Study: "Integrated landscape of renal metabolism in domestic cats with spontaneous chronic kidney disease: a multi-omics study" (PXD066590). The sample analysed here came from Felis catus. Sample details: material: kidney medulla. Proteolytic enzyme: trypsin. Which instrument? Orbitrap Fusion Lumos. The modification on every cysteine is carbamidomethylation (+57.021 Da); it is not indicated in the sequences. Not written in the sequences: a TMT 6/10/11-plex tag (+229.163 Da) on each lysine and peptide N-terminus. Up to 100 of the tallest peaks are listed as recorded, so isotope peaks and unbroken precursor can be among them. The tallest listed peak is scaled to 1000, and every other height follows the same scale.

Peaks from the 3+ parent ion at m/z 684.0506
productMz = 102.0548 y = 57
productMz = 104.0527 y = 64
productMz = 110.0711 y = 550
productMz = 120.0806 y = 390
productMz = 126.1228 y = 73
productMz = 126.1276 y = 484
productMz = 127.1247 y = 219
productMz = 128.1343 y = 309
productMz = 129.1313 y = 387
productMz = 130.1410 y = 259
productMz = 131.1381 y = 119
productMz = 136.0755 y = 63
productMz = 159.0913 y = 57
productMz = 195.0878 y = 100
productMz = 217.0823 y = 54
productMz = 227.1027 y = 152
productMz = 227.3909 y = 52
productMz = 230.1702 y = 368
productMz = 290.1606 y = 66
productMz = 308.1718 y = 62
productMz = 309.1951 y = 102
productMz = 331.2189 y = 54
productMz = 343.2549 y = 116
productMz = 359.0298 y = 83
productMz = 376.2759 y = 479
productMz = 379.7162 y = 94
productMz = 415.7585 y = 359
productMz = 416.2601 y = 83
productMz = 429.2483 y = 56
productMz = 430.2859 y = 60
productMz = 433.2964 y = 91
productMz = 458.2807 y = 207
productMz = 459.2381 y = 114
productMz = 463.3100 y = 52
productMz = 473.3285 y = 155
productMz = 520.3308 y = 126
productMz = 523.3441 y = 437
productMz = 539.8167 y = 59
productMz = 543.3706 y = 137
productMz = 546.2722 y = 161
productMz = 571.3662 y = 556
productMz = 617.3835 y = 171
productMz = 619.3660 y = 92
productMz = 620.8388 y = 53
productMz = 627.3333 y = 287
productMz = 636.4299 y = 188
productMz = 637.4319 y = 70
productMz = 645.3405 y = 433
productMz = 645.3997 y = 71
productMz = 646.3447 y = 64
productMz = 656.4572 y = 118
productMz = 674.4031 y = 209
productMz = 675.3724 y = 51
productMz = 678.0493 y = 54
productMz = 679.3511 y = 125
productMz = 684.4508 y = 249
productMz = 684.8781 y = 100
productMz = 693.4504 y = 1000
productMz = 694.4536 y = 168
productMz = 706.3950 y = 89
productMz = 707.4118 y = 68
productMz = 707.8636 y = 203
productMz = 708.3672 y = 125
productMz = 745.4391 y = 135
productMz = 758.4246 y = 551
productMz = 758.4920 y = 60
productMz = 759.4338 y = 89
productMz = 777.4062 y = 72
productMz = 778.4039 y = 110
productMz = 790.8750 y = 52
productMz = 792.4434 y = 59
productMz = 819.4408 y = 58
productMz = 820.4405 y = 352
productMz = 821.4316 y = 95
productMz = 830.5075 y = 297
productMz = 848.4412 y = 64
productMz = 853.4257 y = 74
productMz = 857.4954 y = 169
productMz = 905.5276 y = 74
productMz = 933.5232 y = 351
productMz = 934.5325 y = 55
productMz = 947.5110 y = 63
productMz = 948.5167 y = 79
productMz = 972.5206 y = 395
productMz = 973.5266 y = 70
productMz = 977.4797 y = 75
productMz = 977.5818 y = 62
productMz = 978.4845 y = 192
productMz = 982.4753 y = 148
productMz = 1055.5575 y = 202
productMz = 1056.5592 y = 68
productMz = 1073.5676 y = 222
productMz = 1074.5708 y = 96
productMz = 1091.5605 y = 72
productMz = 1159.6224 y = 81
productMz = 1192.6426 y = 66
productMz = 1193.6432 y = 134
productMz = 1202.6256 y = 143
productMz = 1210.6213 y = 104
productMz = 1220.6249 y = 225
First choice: NDSVIVDTFHGLFK
Probability: 0.99
Also possible: none close
Formula: C89[13C]8H150N20[15N]2O26
Calculated monoisotopic mass: 2049.1301 Da
Precursor mass error: -0.0 ppm
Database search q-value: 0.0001
Fragment assignments: 376.2759 -> y1, 523.3441 -> y2, 636.4299 -> y3, 693.4504 -> y4, 830.5075 -> y5, 415.7585 -> y5 2+, 977.5818 -> y6, 539.8167 -> y7 2+, 1193.6432 -> y8, 459.2381 -> b2, 546.2722 -> b3, 645.3405 -> b4, 758.4246 -> b5, 857.4954 -> b6, 972.5206 -> b7, 1073.5676 -> b8, 679.3511 -> b10 2+, 707.8636 -> b11 2+, 627.3333 -> b4-H2O, 1055.5575 -> b8-H2O, 1202.6256 -> b9-H2O, 678.0493 -> prec-H2O 3+, 195.0878 -> internal HG, 217.0823 -> internal DT, 308.1718 -> internal HGL, 110.0711 -> Imm-H, 120.0806 -> Imm-F, 230.1702 -> whole tag, 126.1228 -> reporter, 126.1276 -> reporter, 127.1247 -> reporter, 128.1343 -> reporter, 129.1313 -> reporter, 130.1410 -> reporter, 131.1381 -> reporter, 416.2601 -> y5 2+ isotope, 637.4319 -> y3 isotope, 646.3447 -> b4 isotope, 694.4536 -> y4 isotope, 708.3672 -> b11 2+ isotope, 759.4338 -> b5 isotope, 973.5266 -> b7 isotope, 1056.5592 -> b8-H2O isotope, 1074.5708 -> b8 isotope
Another precursor seems to contribute: ELFSNLPEFAGPSGK (3+, m/z 684.38): 433.2964 -> y2, 520.3308 -> y3, 617.3835 -> y4, 619.3660 -> b3, 674.4031 -> y5, 706.3950 -> b4, 745.4391 -> y6, 820.4405 -> b5, 933.5232 -> b6, 1159.6224 -> b8